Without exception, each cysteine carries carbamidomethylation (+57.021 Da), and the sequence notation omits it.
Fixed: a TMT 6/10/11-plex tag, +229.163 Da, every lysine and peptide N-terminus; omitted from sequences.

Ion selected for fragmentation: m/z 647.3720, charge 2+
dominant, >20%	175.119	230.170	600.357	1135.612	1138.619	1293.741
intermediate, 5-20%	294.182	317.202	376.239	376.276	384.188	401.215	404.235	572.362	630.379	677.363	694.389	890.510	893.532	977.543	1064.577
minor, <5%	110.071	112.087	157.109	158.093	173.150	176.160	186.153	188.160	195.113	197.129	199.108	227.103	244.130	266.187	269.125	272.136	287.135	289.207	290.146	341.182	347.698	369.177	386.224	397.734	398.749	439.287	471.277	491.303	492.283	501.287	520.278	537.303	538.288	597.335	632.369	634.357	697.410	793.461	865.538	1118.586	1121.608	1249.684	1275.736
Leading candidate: SSPVPPVPER
Estimated probability: 99%
Calculated mass: 1292.7291 Da
Error: +0.2 ppm
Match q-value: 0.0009
From protein: Protein FAM83H (FAM83H, Q6ZRV2)
Location: 924-933
Organism: Homo sapiens
Measured neutral mass: 1292.729 Da
Assignments:
y1: 175.12
y3: 401.22
y5: 597.34
y6: 694.39
y6(2+): 347.70
y7: 793.46
y8: 890.51
y9: 977.54
b1: 317.20
b2: 404.24
b3: 501.29
b4: 600.36
b5: 697.41
b7: 893.53
y1-H2O: 157.11
y1-NH3: 158.09
y2-NH3: 287.14
y3-NH3: 384.19
y6-NH3: 677.36
b2-H2O: 386.22
a1: 289.21
a2: 376.24
a4: 572.36
a7: 865.54
prec: 1293.74
int(PP): 195.11
int(PV): 197.13
int(PE-CO): 199.11
int(PE): 227.10
int(PVP): 294.18
int(PPVPE): 520.28
imm R-NH3: 112.09
tag ion: 230.17

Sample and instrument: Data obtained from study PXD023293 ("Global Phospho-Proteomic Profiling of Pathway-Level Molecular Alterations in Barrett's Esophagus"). Organism(s): Homo sapiens. Conditions of this sample: material: esophageal biopsy; multiplexed: Barrett's esophagus, paired adjacent normal and non-Barrett's control biopsies. Digestion of the proteins employed trypsin. Analysis was carried out on Q Exactive HF-X. Processing: isotope clusters collapsed and converted to charge 1; other peaks left as measured.